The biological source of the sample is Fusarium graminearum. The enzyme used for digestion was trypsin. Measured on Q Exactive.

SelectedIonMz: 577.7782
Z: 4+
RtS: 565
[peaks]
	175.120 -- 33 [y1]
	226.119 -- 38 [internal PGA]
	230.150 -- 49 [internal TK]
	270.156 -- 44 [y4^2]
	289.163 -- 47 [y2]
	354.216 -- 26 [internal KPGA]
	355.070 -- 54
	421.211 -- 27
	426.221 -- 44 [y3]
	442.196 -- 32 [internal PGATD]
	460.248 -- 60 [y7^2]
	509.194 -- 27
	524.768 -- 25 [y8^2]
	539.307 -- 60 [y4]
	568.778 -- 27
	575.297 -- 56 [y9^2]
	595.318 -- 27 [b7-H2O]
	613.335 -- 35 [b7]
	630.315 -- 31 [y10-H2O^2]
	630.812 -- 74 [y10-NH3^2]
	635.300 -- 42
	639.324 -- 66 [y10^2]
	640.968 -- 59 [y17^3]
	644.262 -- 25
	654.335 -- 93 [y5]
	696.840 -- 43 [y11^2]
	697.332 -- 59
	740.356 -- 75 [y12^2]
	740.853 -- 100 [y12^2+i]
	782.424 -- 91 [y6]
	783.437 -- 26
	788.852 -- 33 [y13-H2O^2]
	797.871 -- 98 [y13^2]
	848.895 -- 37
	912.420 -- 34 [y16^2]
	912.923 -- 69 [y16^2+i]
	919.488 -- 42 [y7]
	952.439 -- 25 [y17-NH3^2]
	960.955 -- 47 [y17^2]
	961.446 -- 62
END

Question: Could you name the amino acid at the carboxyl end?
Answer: Arginine, i.e. R.

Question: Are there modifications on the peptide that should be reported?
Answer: The answer is no.

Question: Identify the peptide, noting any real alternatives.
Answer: GTTKPGATDSDQTEHKDIHNR - near certain

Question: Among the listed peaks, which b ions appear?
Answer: b7.

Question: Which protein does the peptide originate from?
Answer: Catalase-peroxidase (FG02974.1, I1RGU6, Gibberella zeae), residues 246 to 266.

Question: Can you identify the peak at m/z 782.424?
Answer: The peak at m/z 782.424 belongs to y6, i.e. the last 6 residues (KDIHNR), charge 1+.